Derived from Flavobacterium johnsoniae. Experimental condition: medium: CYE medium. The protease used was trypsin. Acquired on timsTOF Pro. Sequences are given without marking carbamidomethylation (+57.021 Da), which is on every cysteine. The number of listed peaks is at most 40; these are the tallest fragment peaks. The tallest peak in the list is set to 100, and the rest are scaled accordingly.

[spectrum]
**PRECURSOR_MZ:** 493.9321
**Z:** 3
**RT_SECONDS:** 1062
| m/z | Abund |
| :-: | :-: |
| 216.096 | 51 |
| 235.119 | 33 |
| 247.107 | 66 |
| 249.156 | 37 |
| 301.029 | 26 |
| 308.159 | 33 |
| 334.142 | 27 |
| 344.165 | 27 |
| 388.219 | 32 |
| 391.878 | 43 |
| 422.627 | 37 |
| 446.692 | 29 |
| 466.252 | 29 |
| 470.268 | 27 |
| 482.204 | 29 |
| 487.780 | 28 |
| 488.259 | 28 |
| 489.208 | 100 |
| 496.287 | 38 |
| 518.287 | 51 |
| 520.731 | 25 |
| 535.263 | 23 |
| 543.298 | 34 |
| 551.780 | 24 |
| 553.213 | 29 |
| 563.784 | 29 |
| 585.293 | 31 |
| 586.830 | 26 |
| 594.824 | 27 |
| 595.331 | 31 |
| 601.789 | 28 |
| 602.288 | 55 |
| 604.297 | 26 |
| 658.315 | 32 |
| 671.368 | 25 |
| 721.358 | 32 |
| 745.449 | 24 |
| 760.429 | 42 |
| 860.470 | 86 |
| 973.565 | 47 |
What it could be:
#1 QYSQLTQIHHPK - 90%
Elemental formula: C66H102N20O19 | Monoisotopic mass: 1478.7630 Da | Intensity explained: 32% | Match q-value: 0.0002
Peak identities:
m/z 488.259: parent-NH3+++
m/z 489.208: b4-H2O
m/z 518.287: y4
m/z 594.824: y10++
m/z 595.331: y10++ M+1
m/z 602.288: b5-H2O
m/z 721.358: b6
m/z 860.470: y7
m/z 973.565: y8